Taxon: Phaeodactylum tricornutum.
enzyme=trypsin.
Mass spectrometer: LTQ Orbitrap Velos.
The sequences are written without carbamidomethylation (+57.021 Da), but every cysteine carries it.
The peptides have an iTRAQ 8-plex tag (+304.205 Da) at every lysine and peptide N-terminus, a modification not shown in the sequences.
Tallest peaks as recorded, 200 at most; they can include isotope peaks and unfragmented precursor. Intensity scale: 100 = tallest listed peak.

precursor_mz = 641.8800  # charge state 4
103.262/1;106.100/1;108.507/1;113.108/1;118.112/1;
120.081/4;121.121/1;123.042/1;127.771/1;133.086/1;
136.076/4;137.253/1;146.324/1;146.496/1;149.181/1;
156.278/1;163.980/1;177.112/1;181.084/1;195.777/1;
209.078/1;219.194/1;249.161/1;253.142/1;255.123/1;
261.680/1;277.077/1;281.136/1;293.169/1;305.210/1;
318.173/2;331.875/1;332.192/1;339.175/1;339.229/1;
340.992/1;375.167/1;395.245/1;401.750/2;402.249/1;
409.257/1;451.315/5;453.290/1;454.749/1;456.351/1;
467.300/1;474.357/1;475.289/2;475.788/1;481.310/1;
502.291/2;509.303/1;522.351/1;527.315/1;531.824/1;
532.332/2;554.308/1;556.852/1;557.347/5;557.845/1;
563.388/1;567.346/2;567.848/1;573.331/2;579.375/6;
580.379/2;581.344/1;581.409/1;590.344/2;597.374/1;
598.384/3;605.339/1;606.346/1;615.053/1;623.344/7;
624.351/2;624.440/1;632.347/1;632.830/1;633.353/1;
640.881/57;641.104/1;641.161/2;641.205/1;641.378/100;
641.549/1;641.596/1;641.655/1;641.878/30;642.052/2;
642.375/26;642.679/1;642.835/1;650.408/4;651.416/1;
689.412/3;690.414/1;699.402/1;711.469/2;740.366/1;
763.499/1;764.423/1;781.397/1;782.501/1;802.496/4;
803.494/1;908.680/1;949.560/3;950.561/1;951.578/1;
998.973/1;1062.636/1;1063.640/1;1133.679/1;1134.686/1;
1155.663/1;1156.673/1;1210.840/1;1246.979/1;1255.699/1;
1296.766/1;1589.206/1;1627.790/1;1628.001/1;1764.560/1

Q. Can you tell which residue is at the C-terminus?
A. K = lysine.

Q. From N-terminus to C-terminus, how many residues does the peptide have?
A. A total of 19 residues.

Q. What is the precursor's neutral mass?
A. It comes to 2563.491 Da, via (m/z − 1.00728) × 4.

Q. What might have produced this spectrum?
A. VGEVIFLAYIGFSTLAGAK
Probability: 0.99

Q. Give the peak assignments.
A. 451.32 = y1; 522.35 = y2; 261.68 = y2(2+); 579.38 = y3; 650.41 = y4; 763.50 = y5; 951.58 = y7; 1155.66 = y9; 590.34 = b3; 689.41 = b4; 802.50 = b5; 949.56 = b6; 1062.64 = b7; 1133.68 = b8; 1296.77 = b9; 641.88 = p(4+); 136.08 = Imm-Y; 305.21 = whole tag; 113.11 = tag reporter; 118.11 = tag reporter; 121.12 = tag reporter; 580.38 = y3 13C; 651.42 = y4 13C; 690.41 = b4 13C; 803.49 = b5 13C; 950.56 = b6 13C; 1063.64 = b7 13C; 1134.69 = b8 13C; 1156.67 = y9 13C